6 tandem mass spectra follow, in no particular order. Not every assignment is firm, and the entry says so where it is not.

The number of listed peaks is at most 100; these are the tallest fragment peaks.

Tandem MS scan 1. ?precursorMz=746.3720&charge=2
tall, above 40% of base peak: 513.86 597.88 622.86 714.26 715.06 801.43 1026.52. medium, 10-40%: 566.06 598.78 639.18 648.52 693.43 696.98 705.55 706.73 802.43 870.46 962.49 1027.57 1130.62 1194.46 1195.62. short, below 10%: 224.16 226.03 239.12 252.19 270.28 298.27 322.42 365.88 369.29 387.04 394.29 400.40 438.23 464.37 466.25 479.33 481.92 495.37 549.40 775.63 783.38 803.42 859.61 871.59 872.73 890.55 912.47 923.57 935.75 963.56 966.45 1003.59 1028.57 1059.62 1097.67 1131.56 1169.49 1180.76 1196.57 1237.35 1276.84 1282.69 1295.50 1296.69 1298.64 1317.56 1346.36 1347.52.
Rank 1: VPTPAPQPASM[Oxidation]SHR - 0.99
Modified residues: oxidation on M11
Chemical formula: C63H102N20O20S
Peak annotations:
270.28	a3
298.27	b3
438.23	a5
466.25	b5
513.86	y9++
549.40	y10++
597.88	y11++
648.52	y12++
696.98	y13++
783.38	y7-H2O
801.43	y7
802.43	y7 iso1
859.61	b9
912.47	y8-NH3
1026.52	y9
1027.57	y9 iso1
1097.67	y10
1180.76	b12
1194.46	y11
1195.62	y11 iso1
1317.56	b13

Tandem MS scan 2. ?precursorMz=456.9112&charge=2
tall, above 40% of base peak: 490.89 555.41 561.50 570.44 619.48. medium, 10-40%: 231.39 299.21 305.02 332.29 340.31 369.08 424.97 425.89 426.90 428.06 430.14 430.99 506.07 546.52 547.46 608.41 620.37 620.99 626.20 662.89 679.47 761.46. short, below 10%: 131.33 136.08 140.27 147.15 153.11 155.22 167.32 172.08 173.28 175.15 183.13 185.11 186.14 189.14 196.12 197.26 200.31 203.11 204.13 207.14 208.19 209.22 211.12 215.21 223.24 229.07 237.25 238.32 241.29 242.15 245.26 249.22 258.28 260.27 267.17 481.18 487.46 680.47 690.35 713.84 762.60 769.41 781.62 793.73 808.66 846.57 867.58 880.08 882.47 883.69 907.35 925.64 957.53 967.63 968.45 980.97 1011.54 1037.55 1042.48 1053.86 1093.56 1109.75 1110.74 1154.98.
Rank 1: none found

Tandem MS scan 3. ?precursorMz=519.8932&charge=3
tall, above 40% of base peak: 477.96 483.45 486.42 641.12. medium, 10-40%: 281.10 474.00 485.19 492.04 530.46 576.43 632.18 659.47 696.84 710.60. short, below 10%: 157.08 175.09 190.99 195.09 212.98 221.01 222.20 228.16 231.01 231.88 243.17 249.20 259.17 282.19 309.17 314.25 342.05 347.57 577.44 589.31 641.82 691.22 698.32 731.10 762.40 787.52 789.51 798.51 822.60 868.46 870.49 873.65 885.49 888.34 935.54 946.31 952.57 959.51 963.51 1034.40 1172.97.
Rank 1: unidentified

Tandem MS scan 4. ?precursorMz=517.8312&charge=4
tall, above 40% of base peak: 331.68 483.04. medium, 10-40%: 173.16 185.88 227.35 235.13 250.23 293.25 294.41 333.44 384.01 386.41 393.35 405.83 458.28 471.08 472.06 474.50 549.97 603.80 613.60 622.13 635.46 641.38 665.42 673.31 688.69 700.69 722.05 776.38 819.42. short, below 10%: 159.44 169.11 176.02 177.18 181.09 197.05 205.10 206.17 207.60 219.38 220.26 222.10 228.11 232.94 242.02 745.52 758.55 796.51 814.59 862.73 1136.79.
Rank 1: unassigned

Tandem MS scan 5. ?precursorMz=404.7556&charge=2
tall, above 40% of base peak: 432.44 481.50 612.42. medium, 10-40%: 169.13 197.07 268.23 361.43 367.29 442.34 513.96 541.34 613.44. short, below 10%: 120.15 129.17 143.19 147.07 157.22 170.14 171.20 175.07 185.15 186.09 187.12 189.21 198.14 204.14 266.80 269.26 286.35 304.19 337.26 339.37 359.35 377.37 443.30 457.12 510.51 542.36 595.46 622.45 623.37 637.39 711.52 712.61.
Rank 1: no peptide assigned

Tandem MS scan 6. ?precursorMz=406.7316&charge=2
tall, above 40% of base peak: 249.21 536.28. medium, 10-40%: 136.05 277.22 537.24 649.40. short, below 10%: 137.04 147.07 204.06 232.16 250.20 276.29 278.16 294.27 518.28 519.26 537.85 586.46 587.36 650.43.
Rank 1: unknown

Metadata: The sample was sourced from Mus musculus. The sample was digested using trypsin. Spectra were acquired on LTQ Orbitrap Velos. MS2 resolution: low (0.5 m/z tolerance).